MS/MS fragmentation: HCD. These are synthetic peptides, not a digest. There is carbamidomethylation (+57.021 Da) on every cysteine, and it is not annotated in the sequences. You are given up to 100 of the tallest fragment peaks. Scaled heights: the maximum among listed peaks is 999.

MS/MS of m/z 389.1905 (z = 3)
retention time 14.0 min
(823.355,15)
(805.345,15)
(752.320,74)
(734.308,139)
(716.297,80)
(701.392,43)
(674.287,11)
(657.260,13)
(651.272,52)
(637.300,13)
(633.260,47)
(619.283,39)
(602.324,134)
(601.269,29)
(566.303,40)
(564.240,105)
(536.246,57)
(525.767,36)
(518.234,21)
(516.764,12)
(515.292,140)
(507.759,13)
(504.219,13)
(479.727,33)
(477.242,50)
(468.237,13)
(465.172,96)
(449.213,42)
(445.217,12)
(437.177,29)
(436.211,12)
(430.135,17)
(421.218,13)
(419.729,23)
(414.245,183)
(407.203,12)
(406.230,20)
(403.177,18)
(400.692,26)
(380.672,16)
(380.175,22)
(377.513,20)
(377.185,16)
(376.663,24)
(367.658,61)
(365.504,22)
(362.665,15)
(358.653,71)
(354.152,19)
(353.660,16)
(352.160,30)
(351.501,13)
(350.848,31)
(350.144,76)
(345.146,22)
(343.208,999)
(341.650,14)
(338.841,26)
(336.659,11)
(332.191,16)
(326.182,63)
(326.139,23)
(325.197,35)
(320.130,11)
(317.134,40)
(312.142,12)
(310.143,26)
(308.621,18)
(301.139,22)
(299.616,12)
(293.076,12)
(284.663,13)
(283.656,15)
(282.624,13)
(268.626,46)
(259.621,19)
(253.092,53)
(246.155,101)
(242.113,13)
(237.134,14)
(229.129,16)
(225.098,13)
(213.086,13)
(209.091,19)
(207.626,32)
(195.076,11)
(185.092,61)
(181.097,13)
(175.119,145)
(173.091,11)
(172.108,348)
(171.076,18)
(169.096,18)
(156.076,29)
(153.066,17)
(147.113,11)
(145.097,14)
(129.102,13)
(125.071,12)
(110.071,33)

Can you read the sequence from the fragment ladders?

Precursor: m/z 389.1905; charge: 3+; neutral mass: 1164.550 Da.

The y ions, taken from the C-terminus, build up from water plus a proton (19.018):
y1 175.119: +156.101 = R
y2 246.155: +71.036 = A
y3 343.208: +97.053 = P
y4 414.245: +71.037 = A
y5 515.292: +101.047 = T
y6 602.324: +87.032 = S
y7 701.392: +99.068 = V
Step from the last y ion to MH+: 464.16 = an unread stretch

b ions, from the N-terminus, starting at a proton (1.007):
b2 213.086: +212.079 = a gap that could be D + P
b4 465.172: +252.086 = a gap that could be D + H
b5 564.240: +99.068 = V
b6 651.272: +87.032 = S
b7 752.320: +101.048 = T
b8 823.355: +71.035 = A
Subtract the last b ion from the whole peptide (MH+, less water): 324.19 = an unread stretch

Putting the steps together: (212.079 Da)(252.086 Da)VSTAPAR. This is not a full sequence.

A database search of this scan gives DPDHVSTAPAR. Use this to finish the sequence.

DP weighs 212.080, for the gap of 212.079.
DH weighs 252.086, for the gap of 252.086.
Whole peptide: calculated 1164.552 Da, measured 1164.550.

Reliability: almost certain
Interpreted peaks:
m/z 175.119: y1 +R
m/z 246.155: y2 +A
m/z 343.208: y3 +P
m/z 172.108: y3 2+
m/z 414.245: y4 +A
m/z 207.626: y4 2+
m/z 515.292: y5 +T
m/z 602.324: y6 +S
m/z 701.392: y7 +V
m/z 419.729: y8 2+ +H
m/z 477.242: y9 2+ +D
m/z 525.767: y10 2+ +P
m/z 350.848: y10 3+
m/z 213.086: b2 +DP
m/z 465.172: b4 +DH
m/z 564.240: b5 +V
m/z 282.624: b5 2+
m/z 651.272: b6 +S
m/z 326.139: b6 2+
m/z 752.320: b7 +T
m/z 376.663: b7 2+
m/z 823.355: b8 +A
m/z 229.129: y2-NH3
m/z 325.197: y3-H2O
m/z 326.182: y3-NH3
m/z 468.237: y9-H2O 2+
m/z 516.764: y10-H2O 2+
m/z 195.076: b2-H2O
m/z 633.260: b6-H2O
m/z 317.134: b6-H2O 2+
m/z 734.308: b7-H2O
m/z 367.658: b7-H2O 2+
m/z 805.345: b8-H2O
m/z 403.177: b8-H2O 2+
m/z 185.092: a2
m/z 437.177: a4
m/z 536.246: a5
m/z 145.097: internal TA-CO
m/z 169.096: internal AP
m/z 173.091: internal TA
m/z 225.098: internal DH-CO
m/z 237.134: internal HV
m/z 253.092: internal DH
m/z 350.144: internal PDH
m/z 352.160: internal DHV
m/z 449.213: internal PDHV
m/z 110.071: imm(H)